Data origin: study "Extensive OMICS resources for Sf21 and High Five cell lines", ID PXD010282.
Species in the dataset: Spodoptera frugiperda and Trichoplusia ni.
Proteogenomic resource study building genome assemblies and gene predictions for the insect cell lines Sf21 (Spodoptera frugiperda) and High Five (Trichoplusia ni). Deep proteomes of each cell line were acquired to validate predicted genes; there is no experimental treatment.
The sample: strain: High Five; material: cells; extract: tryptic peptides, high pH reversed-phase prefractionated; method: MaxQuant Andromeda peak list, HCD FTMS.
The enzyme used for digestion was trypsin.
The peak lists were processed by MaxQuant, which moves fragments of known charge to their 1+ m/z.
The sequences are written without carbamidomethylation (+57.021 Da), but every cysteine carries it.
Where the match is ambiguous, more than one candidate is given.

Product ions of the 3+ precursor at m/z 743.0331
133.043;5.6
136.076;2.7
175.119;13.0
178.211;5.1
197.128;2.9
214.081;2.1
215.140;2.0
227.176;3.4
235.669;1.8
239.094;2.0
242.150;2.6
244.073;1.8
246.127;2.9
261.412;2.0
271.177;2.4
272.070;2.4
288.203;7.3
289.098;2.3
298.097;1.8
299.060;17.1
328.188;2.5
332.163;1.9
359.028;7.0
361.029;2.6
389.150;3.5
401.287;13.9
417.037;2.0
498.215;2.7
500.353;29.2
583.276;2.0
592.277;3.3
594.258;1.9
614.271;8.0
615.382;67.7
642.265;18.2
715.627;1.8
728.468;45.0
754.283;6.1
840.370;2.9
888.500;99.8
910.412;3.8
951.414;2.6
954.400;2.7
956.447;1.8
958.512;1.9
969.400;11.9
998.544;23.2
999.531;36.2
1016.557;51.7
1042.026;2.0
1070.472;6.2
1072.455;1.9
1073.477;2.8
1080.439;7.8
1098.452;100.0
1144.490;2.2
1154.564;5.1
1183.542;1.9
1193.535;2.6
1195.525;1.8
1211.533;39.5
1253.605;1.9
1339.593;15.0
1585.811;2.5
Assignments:
175.119 → y1
288.203 → y2
401.287 → y3
500.353 → y4
615.382 → y5
728.468 → y6
888.500 → y7
1016.557 → y8
1585.811 → y13
1042.026 → y17^2+
642.265 → b6
840.370 → b8
969.400 → b9
1098.452 → b10
1211.533 → b11
1339.593 → b12
271.177 → y2-NH3
998.544 → y8-H2O
999.531 → y8-NH3
214.081 → b3-H2O
1080.439 → b10-H2O
1193.535 → b11-H2O
614.271 → a6
1183.542 → a11
227.176 → int IL
242.150 → int IQ
289.098 → int QC
298.097 → int CH
328.188 → int IDV
389.150 → int CID
498.215 → int SLCH
133.043 → Imm-C(cam)
Best hit: GSSLCHPTEEIQCIDVILR
Probability correct: 99%
PTMs: only the fixed ones | Formula: C93H155N27O32S2 | Theoretical neutral mass: 2226.0773 Da | Measured neutral mass: 2226.077 Da | Stretches of unproven order: G1-S2, S3-H6, P7-T8